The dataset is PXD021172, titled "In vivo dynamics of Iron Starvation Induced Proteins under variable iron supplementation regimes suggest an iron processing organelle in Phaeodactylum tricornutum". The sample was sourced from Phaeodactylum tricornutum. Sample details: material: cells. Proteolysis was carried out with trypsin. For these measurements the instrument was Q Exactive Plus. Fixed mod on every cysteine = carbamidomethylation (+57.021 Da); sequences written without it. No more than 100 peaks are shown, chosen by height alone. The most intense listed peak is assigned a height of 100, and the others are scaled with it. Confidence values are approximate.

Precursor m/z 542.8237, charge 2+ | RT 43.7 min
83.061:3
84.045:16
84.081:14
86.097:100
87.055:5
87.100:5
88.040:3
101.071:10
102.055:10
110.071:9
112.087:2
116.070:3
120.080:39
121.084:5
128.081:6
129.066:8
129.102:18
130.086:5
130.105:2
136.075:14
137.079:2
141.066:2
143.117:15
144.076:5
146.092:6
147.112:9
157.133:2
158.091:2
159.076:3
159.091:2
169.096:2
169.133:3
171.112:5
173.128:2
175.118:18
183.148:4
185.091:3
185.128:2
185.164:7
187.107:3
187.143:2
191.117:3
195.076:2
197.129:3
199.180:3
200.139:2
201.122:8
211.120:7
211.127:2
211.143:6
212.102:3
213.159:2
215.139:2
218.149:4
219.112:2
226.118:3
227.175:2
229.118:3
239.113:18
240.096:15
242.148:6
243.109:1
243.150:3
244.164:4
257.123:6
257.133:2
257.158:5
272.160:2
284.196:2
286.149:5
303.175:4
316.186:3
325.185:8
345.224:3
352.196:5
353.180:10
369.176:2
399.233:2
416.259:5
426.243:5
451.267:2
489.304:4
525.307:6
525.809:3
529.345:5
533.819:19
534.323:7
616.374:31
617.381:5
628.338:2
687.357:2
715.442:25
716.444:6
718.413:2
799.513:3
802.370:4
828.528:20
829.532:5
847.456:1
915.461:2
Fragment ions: 175.118 is y1+ +R, 303.175 is y2+ +Q, 416.259 is y3+ +L, 529.345 is y4+ +L, 616.374 is y5+ +S, 715.442 is y6+ +V, 828.528 is y7+ +I, 257.123 is b2+ +QQ, 158.091 is y1-NH3+, 286.149 is y2-NH3+, 399.233 is y3-NH3+, 239.113 is b2-H2O+, 240.096 is b2-NH3+, 352.196 is b3-H2O+, 353.180 is b3-NH3+, 451.267 is b4-H2O+, 101.071 is a1+, 533.819 is prec-H2O++, 169.096 is internal VS-H2O, 173.128 is internal SL-CO, 185.164 is internal IV-CO, 187.107 is internal VS, 199.180 is internal LL-CO, 201.122 is internal SL, 213.159 is internal IV, 227.175 is internal LL, 242.148 is internal QI, 84.045 is imm(Q-NH3), 86.097 is imm(L/I), 112.087 is imm(R-NH3), 87.100 is imm(L/I) 13C, 534.323 is prec-H2O++ 13C, 617.381 is y5+ 13C, 716.444 is y6+ 13C, 829.532 is y7+ 13C
Likeliest peptide: QQIVSLLQR
P(correct): 0.90
Monoisotopic mass: 1083.6400 Da
Precursor error: -6.6 ppm
Share of listed intensity explained: 55%
Bond coverage: 7 of 8
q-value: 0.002
Organism: Phaeodactylum tricornutum
Observed mass: 1083.633 Da